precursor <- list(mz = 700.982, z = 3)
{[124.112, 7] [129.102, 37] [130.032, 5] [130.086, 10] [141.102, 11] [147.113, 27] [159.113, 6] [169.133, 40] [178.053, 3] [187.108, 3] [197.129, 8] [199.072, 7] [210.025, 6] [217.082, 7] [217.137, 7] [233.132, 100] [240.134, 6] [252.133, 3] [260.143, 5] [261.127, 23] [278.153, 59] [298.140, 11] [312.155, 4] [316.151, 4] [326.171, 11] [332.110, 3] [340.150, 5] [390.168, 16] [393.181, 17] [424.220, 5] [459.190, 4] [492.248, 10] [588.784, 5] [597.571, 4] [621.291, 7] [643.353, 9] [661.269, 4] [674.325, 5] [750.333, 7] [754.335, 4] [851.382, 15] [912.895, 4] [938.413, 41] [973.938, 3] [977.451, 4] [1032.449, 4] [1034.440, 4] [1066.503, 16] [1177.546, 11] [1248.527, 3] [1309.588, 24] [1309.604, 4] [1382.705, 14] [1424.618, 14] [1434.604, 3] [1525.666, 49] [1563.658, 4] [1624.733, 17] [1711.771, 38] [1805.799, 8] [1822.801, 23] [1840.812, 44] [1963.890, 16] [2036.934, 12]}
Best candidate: M[+15.9949]IESVTDN[+0.9840]QKSTEEVDMK
Estimated confidence: 75%
Next best: M[+15.9949]IESVTDNQ[+0.9840]KSTEEVDMK, probability 25%
Same sequence; the site is what is uncertain.
Source protein: Ubiquitin carboxyl-terminal hydrolase 16 (USP16, Q9Y5T5); Position in protein: 521-538; Protein's organism: Homo sapiens
What each peak is for the first candidate:
- y1-H2O, 129.102
- y1-NH3, 130.086
- y1, 147.113
- internal-SV-CO, 159.113
- internal-SV, 187.108
- b2-CH4SO, 197.129
- internal-ES-H2O, 199.072
- internal-ES, 217.082
- a2, 233.132
- y2-H2O, 260.143
- b2, 261.127
- y2, 278.153
- internal-ESV-H2O, 298.140
- internal-ESV, 316.151
- b3-CH4SO, 326.171
- internal-TDN[+0.9840], 332.110
- b3, 390.168
- y3, 393.181
- b4-H2O, 459.190
- y4, 492.248
- y10-H2O²⁺, 588.784
- y5, 621.291
- y6, 750.333
- y13-H2O²⁺, 754.335
- y7, 851.382
- y8, 938.413
- y17²⁺, 977.451
- y9, 1066.503
- y10-NH3, 1177.546
- y11, 1309.588
- y12, 1424.618
- y13, 1525.666
- y14, 1624.733
- y15, 1711.771
- y16-H2O, 1822.801
- y16, 1840.812

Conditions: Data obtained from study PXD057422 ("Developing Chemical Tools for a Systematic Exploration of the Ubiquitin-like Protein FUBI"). The specimen is from Homo sapiens. Sample details: strain: HEK293T; material: cell lysate pulldown; extract: neutravidin affinity pulldown. Peptides were produced with trypsin as the protease. The measurements were made on Orbitrap Exploris 480. Fragment peaks have been charge-reduced to 1+ wherever their charge could be determined.